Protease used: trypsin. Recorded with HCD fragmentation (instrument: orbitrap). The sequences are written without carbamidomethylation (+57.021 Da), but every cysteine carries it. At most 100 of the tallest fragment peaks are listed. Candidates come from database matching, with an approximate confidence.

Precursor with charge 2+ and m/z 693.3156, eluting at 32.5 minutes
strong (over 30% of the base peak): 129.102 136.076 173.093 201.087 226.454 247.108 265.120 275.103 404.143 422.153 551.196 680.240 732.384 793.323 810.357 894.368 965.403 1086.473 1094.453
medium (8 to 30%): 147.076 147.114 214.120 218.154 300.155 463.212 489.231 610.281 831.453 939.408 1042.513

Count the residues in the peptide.
Number of residues: 13.

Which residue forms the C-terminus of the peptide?
Lysine (K).

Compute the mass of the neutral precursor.
1384.617 Da = 2 × (m/z − 1.00728).

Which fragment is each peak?
y1-H2O (129.102); y1 (147.114); a2 (173.093); b2 (201.087); b3 (300.155); y5 (463.212); y6 (610.281); y8-NH3 (793.323); y8 (810.357); y9 (939.408); y10 (1086.473)

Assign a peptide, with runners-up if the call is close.
AEVFEAEFGDGSK, high

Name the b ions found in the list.
b2 and b3.

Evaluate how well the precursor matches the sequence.
m/z calculated: 693.3146. Resulting error: +1.4 ppm.

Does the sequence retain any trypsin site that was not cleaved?
Count: 0.